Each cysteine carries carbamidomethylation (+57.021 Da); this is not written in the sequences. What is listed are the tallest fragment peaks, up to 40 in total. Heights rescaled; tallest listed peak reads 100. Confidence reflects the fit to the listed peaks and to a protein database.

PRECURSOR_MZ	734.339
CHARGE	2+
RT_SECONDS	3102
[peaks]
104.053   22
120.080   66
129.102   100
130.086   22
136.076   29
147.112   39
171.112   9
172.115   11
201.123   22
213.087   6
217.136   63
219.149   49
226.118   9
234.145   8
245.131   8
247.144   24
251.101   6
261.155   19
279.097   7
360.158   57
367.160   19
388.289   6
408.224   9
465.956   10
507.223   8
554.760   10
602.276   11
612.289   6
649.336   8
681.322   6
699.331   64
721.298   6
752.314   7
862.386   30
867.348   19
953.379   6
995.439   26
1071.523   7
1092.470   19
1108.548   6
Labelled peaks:
y1 +K 147.112
y2 +N 261.155
y3 +F 408.224
y6 +NDD 752.314
y7 +D 867.348
y8 +K 995.439
y9++ +I 554.760
b2 +MI 245.131
b3 +D 360.158
y1-H2O 129.102
y1-NH3 130.086
b6-NH3 699.331
a2 217.136
immonium M 104.053
immonium F 120.080
Best candidate: MIDIKDNDDFNK (very strong)
Theoretical neutral mass: 1466.6711 Da
Bond coverage: 8 of 11
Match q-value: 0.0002
Species: Saccharomyces cerevisiae

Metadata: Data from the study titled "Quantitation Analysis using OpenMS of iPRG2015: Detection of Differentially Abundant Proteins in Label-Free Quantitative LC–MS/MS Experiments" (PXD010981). Source organism: Saccharomyces cerevisiae. Recorded for this sample: strain: S288c (ATCC 204508); material: tryptic digest of whole cells with spiked-in protein digests; spike-in mixture: sample 1. The digest was prepared with trypsin. How were the spectra acquired? On Q Exactive, using HCD.